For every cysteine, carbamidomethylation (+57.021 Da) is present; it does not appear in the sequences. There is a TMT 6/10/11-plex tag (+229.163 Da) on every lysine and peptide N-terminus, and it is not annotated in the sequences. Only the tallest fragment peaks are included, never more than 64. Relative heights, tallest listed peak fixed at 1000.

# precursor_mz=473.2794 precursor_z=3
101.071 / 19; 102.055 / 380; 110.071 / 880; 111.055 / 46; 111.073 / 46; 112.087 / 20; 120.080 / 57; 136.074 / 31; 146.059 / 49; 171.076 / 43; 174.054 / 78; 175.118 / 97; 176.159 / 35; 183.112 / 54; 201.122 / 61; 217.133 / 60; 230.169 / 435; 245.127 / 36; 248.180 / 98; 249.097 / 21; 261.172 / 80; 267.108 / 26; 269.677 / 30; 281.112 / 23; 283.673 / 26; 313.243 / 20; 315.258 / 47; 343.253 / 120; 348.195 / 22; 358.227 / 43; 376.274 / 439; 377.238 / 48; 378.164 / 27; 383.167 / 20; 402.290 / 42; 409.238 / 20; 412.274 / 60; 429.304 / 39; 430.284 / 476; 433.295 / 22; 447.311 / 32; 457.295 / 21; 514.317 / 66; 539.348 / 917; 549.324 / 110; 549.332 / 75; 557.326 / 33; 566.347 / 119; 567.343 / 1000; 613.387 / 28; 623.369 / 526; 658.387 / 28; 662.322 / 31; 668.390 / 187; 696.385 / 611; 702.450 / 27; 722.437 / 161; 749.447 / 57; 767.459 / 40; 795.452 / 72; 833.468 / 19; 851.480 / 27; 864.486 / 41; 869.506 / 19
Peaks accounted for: 102.055 imm(E), 110.071 imm(H), 111.073 imm(H) M+1, 230.169 tag ion, 249.097 int(HE-H2O), 267.108 int(HE), 315.258 a1, 343.253 b1, 376.274 y1, 402.290 a2, 412.274 b2-H2O, 430.284 b2, 539.348 a3, 549.324 y2-NH3, 549.332 b3-H2O, 566.347 y2, 567.343 b3, 623.369 y3, 668.390 a4, 696.385 b4, 722.437 y4, 767.459 a5, 795.452 b5, 833.468 y5-H2O, 851.480 y5
Best candidate: LSHEVGW(kyn)K (probable)
Formula: C59[13C]8H106N14[15N]2O17
Theoretical neutral mass: 1416.8131 Da
Precursor mass error: +2.3 ppm
Explained intensity: 81%
Backbone bonds with an ion: 7 of 7
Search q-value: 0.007
Taxon: Nematostella vectensis
Observed mass: 1416.816 Da

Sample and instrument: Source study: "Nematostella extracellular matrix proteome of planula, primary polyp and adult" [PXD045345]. The sample derives from Nematostella vectensis. Sample details: material: decellularized mesoglea (extracellular matrix). Cleavage enzyme: trypsin. Run on Q Exactive.